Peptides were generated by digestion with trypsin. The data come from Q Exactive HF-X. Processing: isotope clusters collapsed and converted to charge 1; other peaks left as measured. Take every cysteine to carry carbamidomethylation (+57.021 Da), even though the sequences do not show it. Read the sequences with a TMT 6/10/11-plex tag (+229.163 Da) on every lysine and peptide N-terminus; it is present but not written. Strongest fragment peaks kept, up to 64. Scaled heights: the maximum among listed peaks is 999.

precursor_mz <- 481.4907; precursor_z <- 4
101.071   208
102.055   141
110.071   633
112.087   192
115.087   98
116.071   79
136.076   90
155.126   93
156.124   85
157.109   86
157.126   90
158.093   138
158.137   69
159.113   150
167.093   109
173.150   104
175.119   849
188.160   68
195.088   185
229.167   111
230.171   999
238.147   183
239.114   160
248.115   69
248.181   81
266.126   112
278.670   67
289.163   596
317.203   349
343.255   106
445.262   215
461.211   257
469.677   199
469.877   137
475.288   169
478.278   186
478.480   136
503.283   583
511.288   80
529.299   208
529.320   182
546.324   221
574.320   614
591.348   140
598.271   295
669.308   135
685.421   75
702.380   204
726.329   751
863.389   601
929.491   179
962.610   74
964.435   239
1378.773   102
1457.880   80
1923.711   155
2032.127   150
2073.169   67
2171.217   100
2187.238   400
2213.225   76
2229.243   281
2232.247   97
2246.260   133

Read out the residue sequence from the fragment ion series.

Precursor (4+) at m/z 481.4907: neutral mass 1921.934 Da.

y ions, from the C-terminus, starting at water plus a proton (19.018):
y1 175.119: +156.101 = R
y 289.163: +114.044 = tentatively N, or G + G
y 461.211: +172.048 = a gap that could be D + G
y 598.271: +137.060 = H
y 669.308: +71.037 = A
y 726.329: +57.021 = G
y 863.389: +137.060 = H
y 964.435: +101.046 = T
From: last y ion; to: whole peptide (MH+); difference: 958.51 = a stretch of undetermined residues

b series, read from the N-terminus, beginning at a proton (1.007):
b1 317.203: +316.196 = S with the terminal +229.16
b2 503.283: +186.080 = W
b3 574.320: +71.037 = A
b4 702.380: +128.060 = Q

Given the precursor mass, the b ion at 702.380 and the y ion at 964.435 break bonds that are 257.13 apart: a gap that could be A + W, or R + T

Combined: SWAQ[257.13 Da]THGAH[172.048 Da][114.044 Da]R. These steps give only the mass of each gap.

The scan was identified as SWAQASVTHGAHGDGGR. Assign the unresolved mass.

- ASV: calculated 257.138, observed 257.13
- GD: calculated 172.048, observed 172.048
- GG: calculated 114.043, observed 114.044
Its calculated mass is 1921.935 Da, and the precursor gives 1921.934.

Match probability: 99%
Explained peaks:
mz,ion
101.07,immonium Q
110.07,immonium H
112.09,immonium R-NH3
157.11,y1-H2O
158.09,y1-NH3
167.09,int(HG-CO)
175.12,y1
195.09,int(HG)
230.17,tag ion
239.11,int(TH)
266.13,int(HGA)
289.16,y3
317.20,b1
461.21,y5
475.29,a2
503.28,b2
546.32,a3
574.32,b3
598.27,y6
669.31,y7
702.38,b4
726.33,y8
863.39,y9
964.44,y10